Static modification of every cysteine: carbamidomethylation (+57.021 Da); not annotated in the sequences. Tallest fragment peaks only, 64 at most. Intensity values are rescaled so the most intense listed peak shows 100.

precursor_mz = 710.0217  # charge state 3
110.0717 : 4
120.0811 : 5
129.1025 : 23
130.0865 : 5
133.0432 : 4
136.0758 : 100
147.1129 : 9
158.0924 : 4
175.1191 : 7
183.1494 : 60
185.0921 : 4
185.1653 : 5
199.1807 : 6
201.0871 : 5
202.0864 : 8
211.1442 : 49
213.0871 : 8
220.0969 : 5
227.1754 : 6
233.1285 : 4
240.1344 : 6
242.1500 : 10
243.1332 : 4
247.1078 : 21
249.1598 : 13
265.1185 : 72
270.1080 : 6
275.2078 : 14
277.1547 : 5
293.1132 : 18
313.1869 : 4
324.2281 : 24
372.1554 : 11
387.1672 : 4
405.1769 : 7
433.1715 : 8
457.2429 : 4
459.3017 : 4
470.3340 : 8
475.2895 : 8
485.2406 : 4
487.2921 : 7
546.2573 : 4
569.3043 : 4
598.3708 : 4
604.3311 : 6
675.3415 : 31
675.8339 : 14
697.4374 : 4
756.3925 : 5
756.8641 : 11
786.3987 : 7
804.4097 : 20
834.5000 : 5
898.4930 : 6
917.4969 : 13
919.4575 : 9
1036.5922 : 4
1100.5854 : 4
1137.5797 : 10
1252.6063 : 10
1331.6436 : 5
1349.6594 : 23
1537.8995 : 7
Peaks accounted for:
129.1025	y1-H2O
130.0865	y1-NH3
136.0758	immonium Y
147.1129	y1
183.1494	internal PI-CO
185.0921	internal PD-CO
199.1807	internal II-CO
201.0871	internal EA
211.1442	internal PI
213.0871	internal PD
227.1754	internal II
243.1332	internal LE
249.1598	internal IY-CO
265.1185	a2
270.1080	internal PDG
275.2078	y2
277.1547	internal IY
293.1132	b2
324.2281	internal PII
372.1554	b3-H2O
433.1715	internal YPDG
475.2895	y4
485.2406	b4-H2O
487.2921	internal YPII
546.2573	internal PDGYL
604.3311	y5
756.8641	y13(2+)
786.3987	y7-H2O
804.4097	y7
917.4969	y8
1137.5797	y10
1252.6063	y11
1331.6436	y12-H2O
1349.6594	y12
Best hit: EYPIIYPDGYLEAEAEKK (prob. 99%)
Modifications: none | Monoisotopic mass: 2127.0412 Da | Mass error: +1.0 ppm | Matched intensity: 73% | Bond coverage: 11 of 17 | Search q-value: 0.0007 | Measured neutral mass: 2127.043 Da | Residues whose order the peaks leave open: E1-Y2, P3-I5, G9-Y10, E12-A13, A15-E16

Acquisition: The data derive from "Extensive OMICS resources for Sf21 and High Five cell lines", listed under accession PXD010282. Organisms in this study: Spodoptera frugiperda and Trichoplusia ni. The sample: strain: Sf21; material: cells; extract: tryptic peptides, high pH reversed-phase prefractionated; method: MaxQuant Andromeda peak list, HCD FTMS. The proteins underwent trypsin digestion. Note that fragments of known charge are reported as if singly charged.